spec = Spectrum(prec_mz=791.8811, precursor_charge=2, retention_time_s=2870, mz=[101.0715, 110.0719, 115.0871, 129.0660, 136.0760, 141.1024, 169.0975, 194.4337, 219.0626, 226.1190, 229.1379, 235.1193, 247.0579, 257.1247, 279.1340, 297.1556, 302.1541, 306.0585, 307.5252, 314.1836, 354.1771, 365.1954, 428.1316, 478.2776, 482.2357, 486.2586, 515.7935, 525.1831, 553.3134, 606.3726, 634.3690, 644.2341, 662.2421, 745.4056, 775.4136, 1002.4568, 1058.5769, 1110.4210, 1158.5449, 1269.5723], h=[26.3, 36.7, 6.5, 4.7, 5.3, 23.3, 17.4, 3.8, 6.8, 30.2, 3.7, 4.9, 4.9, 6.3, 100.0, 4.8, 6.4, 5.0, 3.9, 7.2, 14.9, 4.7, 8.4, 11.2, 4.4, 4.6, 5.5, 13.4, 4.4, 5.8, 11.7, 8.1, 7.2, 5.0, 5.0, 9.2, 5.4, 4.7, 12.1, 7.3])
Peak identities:
| m/z | ion |
|---|---|
| 279.13 | y_2 +PY |
| 428.13 | y_3 +C[Methylthio] |
| 525.18 | y_4 +P |
| 662.24 | y_5 +H |
| 1002.46 | y_8 +LNL |
| 1158.54 | y_10 +GV |
| 169.10 | b_2 +AP |
| 297.16 | b_3 +Q |
| 482.24 | b_5 +QG |
| 1058.58 | b_10 |
| 1269.57 | y_11-NH3 |
| 141.10 | a_2 |
| 219.06 | int PC[Methylthio]-CO |
| 226.12 | int PQ |
| 235.12 | int HP |
| 247.06 | int PC[Methylthio] |
| 257.12 | int QQ |
| 354.18 | int PQQ |
| 365.20 | int NLH |
| 478.28 | int LNLH |
| 101.07 | Imm-Q |
| 110.07 | Imm-H |
| 136.08 | Imm-Y |
Possible sequences:
1. APQQGVLNLHPC[Methylthio]PY (99%)
PTMs: methylthio (MMTS) blocking on C12 | Formula: C70H107N19O19S2 | Precursor mass error: +2.8 ppm | Explained intensity: 79% | Bond coverage: 9 of 13 | Source protein: Laminin subunit alpha-5 (Lama5, Q61001) | Species: Mus musculus | Precursor neutral mass: 1581.748 Da | Cleavage: one end was not made by the enzyme | Residues whose order the peaks leave open: A1-P2, L7-L9, P13-Y14

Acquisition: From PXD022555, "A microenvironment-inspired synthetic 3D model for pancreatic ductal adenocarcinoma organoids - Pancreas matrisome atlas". Taxon: Mus musculus. Sample conditions: strain: C57BL/6; material: pancreas; health: normal; extract: extracellular matrix proteins. Cleaved with trypsin. Instrument: Q Exactive HF-X.